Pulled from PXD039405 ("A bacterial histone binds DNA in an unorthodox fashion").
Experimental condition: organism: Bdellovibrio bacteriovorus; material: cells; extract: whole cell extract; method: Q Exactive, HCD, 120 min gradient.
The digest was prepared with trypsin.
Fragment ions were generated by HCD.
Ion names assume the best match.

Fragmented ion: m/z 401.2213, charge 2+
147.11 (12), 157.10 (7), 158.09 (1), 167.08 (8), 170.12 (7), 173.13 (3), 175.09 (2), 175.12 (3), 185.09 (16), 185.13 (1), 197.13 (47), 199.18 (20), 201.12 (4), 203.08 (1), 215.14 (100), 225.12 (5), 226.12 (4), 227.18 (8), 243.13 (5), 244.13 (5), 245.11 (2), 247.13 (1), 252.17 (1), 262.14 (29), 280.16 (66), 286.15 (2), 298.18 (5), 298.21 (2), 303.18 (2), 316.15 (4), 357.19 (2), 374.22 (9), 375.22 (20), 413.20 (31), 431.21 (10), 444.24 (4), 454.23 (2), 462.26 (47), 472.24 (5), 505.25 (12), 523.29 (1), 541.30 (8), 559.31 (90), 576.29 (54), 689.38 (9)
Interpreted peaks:
m/z 147.11: y1
m/z 262.14: y2
m/z 375.22: y3
m/z 462.26: y4
m/z 559.31: y5
m/z 280.16: y5²⁺
m/z 243.13: b2
m/z 244.13: y2-H2O
m/z 245.11: y2-NH3
m/z 444.24: y4-H2O
m/z 541.30: y5-H2O
m/z 225.12: b2-H2O
m/z 215.14: a2
m/z 157.10: internal-PS-CO
m/z 167.08: internal-PS-H2O
m/z 173.13: internal-SL-CO
m/z 185.09: internal-PS
m/z 201.12: internal-SL
m/z 298.18: internal-IPS
m/z 316.15: internal-SLD
m/z 413.20: internal-PSLD
Match: EIPSLDK (prob. 99%)
PTMs: none
Elemental formula: C35H60N8O13
Matched intensity: 69%
Backbone bonds with an ion: 5 of 6
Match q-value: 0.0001
Precursor neutral mass: 800.428 Da
Stretches of unproven order: E1-I2
Looks chimeric with: LLAMAGAR, 2+, precursor 401.73. Ions: y1 175.12, b2 227.18, b3 298.21, y3 303.18, y4 374.22, y5 505.25, y6 576.29, y7 689.38